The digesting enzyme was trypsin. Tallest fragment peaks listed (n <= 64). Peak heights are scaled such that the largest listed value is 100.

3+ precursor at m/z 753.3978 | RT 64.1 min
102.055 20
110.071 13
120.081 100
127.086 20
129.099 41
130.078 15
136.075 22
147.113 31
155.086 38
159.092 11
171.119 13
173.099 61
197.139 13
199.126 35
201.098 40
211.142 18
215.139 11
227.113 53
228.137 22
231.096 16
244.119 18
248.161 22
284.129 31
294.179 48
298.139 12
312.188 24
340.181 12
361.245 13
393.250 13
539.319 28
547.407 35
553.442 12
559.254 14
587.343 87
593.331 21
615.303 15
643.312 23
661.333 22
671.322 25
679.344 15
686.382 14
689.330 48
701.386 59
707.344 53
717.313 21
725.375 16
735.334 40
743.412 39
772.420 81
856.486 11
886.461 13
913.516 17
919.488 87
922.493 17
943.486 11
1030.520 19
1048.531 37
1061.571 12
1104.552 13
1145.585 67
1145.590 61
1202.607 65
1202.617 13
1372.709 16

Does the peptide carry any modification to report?
No, none to report.

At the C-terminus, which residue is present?
K, that is, lysine.

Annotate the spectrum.
120.08 (F immonium), 587.34 (y5), 919.49 (y8), 772.42 (y7), 1145.59 (y10), 1202.61 (y11), 701.39 (y6), 1048.53 (y9), 147.11 (y1), 539.32 (internal PLTVQ), 248.16 (y2), 593.33 (b6-H2O), 102.06 (E immonium), 1030.52 (y9-H2O), 211.14 (internal PL), 1372.71 (y13), 559.25 (internal PEFAN), 361.25 (y3), 886.46 (b8), 298.14 (b3), 943.49 (b9), 215.14 (internal LT)

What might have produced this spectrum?
1. AEPLTVQFGLGPEFANPELTK (near certain)

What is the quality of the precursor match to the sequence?
Using the theoretical m/z of 753.3950, one obtains an error of +3.8 ppm.

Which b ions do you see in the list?
b3, b8 and b9.